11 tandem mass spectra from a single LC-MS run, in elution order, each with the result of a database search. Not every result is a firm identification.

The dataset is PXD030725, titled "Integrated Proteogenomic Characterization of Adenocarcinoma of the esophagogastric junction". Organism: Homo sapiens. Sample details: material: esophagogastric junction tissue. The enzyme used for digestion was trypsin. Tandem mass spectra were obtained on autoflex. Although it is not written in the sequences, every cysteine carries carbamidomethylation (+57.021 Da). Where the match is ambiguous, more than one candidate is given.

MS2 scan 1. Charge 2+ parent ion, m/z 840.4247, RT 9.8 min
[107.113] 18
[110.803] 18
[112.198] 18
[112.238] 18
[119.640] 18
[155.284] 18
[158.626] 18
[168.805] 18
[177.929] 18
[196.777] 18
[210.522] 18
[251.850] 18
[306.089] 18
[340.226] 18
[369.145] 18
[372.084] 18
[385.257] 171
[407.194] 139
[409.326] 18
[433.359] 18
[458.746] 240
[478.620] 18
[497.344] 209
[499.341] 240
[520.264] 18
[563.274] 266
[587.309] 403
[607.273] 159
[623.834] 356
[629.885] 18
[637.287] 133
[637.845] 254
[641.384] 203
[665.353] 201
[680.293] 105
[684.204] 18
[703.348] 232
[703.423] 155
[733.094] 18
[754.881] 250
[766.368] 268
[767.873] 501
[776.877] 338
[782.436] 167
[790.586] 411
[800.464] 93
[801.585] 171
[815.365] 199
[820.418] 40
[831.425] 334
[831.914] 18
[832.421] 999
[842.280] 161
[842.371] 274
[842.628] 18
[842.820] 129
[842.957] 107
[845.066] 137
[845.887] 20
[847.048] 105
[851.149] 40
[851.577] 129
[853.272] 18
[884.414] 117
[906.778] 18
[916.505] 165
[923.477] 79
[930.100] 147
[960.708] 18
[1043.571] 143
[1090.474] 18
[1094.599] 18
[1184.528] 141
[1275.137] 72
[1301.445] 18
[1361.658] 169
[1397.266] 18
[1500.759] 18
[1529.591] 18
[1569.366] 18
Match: no confident match

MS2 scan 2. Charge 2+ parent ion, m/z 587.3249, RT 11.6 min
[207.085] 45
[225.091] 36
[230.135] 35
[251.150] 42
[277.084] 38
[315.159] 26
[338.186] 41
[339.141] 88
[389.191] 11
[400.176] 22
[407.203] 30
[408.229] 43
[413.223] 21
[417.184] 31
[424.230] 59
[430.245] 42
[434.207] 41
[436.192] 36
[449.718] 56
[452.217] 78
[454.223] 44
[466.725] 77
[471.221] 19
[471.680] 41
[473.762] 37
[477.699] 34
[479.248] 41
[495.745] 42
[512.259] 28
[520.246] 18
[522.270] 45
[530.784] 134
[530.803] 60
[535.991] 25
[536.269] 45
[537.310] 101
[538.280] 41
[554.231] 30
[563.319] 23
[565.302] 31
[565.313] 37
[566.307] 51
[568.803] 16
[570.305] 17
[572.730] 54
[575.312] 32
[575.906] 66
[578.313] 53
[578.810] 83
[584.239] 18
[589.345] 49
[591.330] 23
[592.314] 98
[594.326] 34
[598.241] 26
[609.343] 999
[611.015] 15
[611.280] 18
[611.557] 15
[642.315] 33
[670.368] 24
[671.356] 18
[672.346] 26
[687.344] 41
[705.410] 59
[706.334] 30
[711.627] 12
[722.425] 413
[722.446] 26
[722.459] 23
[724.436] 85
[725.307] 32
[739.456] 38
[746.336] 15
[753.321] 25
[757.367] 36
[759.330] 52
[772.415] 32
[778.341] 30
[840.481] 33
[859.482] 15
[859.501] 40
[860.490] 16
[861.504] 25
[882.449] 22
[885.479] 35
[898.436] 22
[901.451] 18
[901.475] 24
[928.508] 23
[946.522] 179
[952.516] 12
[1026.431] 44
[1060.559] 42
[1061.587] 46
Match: INSHLPSHIR (0.85)
Cleavages seen: 5 of 9 | Protein's organism: Homo sapiens
Fragment matches: 609.343 [y5]; 722.425 [y6]; 946.522 [y8]; 530.784 [y9++]; 537.310 [a5]; 592.314 [y5-NH3]; 339.141 [int(NSH)]; 578.810 [parent-NH3++]; 452.217 [b4]; 424.230 [a4]; 705.410 [y6-NH3]; 578.313 [parent-H2O++]; 522.270 [y9-NH3++]; 408.229 [y3-NH3]; 251.150 [int(HL)]; 430.245 [y7++]; 1060.559 [y9]; 434.207 [b4-H2O]; 473.762 [y8++]; 565.313 [b5]; 315.159 [b3]; 591.330 [y5-H2O]; 928.508 [y8-H2O]; 860.490 [y7 iso1]; 859.482 [y7]

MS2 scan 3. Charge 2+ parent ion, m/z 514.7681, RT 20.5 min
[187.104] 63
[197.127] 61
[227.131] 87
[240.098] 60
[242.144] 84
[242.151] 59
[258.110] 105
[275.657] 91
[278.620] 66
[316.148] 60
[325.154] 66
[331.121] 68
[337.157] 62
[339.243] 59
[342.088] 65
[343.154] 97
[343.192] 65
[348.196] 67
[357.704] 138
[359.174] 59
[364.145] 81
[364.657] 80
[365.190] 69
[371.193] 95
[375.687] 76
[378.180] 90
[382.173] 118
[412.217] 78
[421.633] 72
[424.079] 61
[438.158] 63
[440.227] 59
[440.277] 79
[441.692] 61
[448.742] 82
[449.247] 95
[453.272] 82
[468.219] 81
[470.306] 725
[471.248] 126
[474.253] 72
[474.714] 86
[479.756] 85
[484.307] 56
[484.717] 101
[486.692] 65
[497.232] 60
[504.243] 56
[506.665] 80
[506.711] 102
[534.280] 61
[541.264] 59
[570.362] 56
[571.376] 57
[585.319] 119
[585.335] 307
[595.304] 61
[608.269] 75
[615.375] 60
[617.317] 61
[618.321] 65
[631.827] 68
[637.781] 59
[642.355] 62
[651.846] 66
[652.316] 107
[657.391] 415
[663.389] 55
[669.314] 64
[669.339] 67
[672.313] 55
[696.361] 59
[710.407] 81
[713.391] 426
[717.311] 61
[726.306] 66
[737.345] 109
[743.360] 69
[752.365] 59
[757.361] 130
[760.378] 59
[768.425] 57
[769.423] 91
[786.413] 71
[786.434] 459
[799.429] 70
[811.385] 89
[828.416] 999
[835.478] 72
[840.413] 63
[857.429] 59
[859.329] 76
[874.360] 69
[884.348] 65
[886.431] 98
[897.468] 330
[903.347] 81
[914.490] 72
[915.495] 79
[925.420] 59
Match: SLDQDPVVR (0.90)
Cleavages seen: 5 of 8 | Protein's organism: Homo sapiens
Fragment matches: 828.416 [y7]; 470.306 [y4]; 713.391 [y6]; 585.335 [y5]; 471.248 [y8++]; 737.345 [b7-H2O]; 811.385 [y7-NH3]; 348.196 [y6-H2O++]; 316.148 [b3]; 696.361 [y6-NH3]

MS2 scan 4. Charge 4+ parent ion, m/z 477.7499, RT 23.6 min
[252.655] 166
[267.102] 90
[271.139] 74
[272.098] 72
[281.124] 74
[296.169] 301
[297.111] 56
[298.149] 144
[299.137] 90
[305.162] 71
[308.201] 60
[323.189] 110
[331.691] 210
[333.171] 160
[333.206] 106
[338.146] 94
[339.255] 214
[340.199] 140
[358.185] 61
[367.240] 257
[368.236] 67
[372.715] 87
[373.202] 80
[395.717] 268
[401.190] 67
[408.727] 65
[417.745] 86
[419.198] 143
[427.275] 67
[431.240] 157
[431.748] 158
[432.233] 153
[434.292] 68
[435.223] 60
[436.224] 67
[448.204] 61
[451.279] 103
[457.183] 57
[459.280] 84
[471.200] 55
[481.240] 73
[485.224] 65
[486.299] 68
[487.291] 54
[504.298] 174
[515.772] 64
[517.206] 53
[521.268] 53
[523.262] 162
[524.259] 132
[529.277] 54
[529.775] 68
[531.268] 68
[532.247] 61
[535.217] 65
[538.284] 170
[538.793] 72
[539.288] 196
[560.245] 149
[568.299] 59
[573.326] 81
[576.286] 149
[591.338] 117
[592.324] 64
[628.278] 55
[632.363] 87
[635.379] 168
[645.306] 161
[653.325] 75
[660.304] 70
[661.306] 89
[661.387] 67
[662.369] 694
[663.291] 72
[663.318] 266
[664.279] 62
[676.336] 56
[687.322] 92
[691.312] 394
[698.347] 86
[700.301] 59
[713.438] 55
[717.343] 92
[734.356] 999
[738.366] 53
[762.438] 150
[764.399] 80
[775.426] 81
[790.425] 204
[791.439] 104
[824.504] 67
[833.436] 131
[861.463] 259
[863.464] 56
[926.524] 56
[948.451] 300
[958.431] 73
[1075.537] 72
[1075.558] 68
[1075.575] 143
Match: no peptide assigned

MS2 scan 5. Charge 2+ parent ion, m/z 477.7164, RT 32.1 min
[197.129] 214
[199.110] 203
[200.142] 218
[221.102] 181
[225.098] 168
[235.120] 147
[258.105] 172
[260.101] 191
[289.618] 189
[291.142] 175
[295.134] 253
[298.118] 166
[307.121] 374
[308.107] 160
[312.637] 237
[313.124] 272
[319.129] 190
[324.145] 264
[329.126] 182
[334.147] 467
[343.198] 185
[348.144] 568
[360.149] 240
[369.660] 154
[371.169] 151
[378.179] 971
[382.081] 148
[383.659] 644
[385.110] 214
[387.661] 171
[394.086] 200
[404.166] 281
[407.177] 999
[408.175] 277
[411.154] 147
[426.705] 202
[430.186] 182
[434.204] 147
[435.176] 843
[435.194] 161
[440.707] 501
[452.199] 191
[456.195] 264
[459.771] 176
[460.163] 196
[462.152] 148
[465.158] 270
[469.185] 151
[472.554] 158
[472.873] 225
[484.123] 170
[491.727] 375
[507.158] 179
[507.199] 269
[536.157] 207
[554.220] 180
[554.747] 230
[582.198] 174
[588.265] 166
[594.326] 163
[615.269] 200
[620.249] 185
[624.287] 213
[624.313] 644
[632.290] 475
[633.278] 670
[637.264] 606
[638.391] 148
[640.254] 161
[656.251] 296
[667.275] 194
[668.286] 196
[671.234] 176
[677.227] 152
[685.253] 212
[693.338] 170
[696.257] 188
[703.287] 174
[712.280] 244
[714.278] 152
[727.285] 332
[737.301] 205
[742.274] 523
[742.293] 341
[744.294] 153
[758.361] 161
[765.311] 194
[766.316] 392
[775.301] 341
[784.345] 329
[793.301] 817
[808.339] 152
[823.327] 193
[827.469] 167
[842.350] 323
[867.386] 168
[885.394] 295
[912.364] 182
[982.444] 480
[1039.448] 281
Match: not identified
Part of the spectrum fits: QWHPTCFVCAK, 3+, precursor 478.55. Ions: 378.179 [y3]; 624.313 [y5]; 784.345 [y6]; 885.394 [y7]; 982.444 [y8]

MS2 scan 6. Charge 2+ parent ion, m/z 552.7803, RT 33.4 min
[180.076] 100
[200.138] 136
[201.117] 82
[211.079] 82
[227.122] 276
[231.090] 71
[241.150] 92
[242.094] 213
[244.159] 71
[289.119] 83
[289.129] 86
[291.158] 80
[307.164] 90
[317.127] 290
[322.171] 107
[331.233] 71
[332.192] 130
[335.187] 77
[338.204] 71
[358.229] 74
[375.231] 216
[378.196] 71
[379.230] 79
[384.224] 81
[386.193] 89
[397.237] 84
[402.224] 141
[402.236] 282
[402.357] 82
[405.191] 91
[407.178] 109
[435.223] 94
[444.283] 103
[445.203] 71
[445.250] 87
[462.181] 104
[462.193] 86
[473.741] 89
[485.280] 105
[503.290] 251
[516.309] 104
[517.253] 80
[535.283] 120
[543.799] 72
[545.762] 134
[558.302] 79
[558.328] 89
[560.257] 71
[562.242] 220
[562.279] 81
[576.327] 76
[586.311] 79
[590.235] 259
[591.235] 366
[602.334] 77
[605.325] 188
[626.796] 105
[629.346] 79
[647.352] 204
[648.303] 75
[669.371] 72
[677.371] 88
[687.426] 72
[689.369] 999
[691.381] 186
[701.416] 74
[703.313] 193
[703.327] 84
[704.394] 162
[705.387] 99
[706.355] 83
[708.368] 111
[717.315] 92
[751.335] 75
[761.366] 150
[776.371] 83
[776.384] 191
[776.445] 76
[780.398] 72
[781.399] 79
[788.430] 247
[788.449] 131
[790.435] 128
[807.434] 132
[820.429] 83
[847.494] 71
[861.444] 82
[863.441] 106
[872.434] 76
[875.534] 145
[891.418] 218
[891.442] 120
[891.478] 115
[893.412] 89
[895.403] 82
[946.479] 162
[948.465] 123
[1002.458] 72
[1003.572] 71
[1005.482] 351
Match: VGCVWQTVR (0.99)
Cleavages seen: 6 of 8 | Protein's organism: Homo sapiens
Fragment matches: 689.369 [y5]; 1005.482 [y8]; 317.127 [b3]; 503.290 [y4]; 788.430 [y6]; 375.231 [y3]; 948.465 [y7]; 485.280 [y4-H2O]; 289.129 [a3]

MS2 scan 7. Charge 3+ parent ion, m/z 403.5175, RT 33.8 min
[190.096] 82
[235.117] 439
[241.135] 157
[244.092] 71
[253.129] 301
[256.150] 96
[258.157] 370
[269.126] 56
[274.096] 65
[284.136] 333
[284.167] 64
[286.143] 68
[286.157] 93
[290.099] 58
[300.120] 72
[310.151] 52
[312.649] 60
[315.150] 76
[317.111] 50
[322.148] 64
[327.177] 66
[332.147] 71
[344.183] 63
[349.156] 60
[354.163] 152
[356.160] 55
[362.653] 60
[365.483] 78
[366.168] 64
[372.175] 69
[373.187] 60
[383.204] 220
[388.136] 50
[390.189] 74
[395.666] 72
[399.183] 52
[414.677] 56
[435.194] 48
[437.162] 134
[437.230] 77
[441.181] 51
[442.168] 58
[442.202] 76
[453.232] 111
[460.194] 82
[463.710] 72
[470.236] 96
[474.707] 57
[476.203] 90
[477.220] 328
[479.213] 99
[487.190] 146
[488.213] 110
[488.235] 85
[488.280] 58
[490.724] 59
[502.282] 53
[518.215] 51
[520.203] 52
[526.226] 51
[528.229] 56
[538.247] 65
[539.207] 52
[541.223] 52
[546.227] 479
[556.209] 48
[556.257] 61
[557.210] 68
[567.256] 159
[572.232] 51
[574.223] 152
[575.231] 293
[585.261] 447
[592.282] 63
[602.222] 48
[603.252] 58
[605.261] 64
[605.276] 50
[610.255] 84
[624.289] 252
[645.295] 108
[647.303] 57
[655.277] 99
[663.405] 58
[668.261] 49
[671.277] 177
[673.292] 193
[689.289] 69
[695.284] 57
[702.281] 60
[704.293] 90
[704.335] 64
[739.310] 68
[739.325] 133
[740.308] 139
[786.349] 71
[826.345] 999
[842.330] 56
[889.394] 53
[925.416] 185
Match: unassigned

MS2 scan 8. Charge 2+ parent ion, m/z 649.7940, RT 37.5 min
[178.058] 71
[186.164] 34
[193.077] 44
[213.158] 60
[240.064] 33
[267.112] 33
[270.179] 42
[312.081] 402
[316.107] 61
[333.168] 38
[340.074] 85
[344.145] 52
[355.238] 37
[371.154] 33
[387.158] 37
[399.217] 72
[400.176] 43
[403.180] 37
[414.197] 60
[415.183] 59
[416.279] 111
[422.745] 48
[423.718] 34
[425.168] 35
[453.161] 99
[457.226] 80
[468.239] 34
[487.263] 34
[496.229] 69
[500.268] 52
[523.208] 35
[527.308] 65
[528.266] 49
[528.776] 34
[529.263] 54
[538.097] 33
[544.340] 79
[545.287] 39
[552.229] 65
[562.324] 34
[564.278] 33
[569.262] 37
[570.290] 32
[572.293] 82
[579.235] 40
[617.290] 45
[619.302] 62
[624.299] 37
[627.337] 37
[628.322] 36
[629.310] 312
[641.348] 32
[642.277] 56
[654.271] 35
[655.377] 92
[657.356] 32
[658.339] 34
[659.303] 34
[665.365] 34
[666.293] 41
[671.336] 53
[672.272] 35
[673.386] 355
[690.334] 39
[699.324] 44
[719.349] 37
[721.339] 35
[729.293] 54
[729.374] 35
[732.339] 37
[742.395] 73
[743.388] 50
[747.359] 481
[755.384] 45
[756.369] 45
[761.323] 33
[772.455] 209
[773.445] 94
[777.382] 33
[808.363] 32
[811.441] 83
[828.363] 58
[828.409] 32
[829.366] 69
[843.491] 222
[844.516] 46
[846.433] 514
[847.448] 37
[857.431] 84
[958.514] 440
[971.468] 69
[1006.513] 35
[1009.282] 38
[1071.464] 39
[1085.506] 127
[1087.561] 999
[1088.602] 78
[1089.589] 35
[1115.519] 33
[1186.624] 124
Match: no peptide assigned
Part of the spectrum fits: IVEDAVEQGVLK, 2+, precursor 650.36. Ions: 213.158 [b2]; 457.226 [b4]; 528.266 [b5]; 627.337 [b6]; 673.386 [y6]; 772.455 [y7]; 843.491 [y8]; 958.514 [y9]; 1087.561 [y10]; 1186.624 [y11]

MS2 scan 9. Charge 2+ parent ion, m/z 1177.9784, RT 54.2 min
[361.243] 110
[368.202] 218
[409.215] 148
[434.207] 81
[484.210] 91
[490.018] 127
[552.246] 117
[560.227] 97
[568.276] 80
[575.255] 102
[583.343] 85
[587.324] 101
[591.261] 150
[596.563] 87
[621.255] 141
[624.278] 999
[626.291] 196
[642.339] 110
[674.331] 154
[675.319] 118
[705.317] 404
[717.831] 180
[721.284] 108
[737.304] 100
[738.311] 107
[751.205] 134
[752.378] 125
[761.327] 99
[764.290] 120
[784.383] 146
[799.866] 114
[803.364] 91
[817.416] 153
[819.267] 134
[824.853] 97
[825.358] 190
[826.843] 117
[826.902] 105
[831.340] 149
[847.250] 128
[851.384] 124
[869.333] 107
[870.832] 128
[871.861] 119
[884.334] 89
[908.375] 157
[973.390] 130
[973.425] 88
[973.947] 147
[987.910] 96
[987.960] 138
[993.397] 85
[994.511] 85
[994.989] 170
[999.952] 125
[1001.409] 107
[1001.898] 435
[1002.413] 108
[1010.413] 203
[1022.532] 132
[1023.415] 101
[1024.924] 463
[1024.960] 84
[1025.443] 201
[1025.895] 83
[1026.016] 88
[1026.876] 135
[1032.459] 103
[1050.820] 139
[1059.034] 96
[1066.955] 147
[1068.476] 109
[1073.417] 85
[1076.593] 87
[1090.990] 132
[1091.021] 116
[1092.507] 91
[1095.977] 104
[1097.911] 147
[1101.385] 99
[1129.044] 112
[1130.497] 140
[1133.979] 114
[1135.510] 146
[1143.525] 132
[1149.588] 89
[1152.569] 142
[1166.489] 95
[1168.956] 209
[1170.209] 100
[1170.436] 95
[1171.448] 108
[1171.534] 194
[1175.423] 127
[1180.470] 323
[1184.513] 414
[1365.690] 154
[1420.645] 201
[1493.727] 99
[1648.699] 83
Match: unknown

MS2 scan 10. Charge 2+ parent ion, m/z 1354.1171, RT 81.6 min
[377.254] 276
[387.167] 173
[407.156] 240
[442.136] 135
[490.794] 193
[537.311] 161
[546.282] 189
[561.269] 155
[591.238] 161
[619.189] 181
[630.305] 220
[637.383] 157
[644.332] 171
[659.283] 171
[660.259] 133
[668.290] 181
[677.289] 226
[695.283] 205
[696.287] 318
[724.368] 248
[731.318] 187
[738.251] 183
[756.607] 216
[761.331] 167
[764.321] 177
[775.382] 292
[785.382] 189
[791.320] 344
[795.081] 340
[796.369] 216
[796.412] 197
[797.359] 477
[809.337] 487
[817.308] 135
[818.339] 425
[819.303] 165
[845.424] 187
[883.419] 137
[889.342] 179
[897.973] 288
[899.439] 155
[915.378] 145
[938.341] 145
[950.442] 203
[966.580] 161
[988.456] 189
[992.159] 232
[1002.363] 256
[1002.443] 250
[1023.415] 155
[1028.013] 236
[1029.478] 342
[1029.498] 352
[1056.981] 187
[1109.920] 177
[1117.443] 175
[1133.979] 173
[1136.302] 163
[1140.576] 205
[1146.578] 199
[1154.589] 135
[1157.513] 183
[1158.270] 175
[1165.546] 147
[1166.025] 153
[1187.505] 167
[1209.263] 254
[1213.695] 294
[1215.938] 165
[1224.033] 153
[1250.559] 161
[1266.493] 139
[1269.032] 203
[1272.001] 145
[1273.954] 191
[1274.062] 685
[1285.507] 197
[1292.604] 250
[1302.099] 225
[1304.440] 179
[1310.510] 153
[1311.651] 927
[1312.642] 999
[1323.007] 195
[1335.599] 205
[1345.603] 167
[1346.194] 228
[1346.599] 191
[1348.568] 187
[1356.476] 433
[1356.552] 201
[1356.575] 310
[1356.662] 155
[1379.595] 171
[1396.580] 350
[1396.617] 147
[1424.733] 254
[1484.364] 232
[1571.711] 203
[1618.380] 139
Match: TFESTENPDDFLPSVMTCVNYLK (0.90)
Cleavages seen: 7 of 22 | Protein's organism: Homo sapiens
Fragment matches: 1311.651 [y11]; 809.337 [b7]; 1396.580 [b12]; 791.320 [b7-H2O]; 1424.733 [y12]; 677.289 [b6-H2O]; 695.283 [b6]; 796.412 [y6]; 889.342 [b8-NH3]; 1379.595 [b12-NH3]; 1345.603 [parent-NH3++]; 537.311 [y4]; 1165.546 [y20++]; 1266.493 [b11-NH3]

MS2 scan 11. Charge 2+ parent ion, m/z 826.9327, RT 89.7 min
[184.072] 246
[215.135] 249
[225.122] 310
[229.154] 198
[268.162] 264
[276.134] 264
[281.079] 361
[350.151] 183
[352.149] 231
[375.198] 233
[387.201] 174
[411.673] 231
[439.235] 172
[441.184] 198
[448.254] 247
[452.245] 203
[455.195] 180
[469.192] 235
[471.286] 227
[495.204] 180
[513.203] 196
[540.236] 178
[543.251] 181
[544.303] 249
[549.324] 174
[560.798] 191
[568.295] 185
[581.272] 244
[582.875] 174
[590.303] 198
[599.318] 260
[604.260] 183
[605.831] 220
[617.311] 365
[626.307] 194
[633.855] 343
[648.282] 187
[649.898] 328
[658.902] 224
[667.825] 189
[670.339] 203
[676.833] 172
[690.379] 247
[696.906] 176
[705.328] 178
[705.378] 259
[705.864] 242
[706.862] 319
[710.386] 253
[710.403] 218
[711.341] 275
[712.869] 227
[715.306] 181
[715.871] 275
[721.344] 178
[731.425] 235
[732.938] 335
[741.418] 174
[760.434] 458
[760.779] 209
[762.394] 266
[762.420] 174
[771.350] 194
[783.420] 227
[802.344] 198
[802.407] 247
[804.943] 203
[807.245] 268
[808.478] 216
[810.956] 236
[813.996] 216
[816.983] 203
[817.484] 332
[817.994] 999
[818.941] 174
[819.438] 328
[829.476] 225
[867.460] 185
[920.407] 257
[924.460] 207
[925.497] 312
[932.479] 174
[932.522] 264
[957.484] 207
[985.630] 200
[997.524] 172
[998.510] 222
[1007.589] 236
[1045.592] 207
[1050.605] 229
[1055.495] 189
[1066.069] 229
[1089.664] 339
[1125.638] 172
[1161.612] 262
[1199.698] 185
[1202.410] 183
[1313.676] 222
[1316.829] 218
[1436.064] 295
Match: unidentified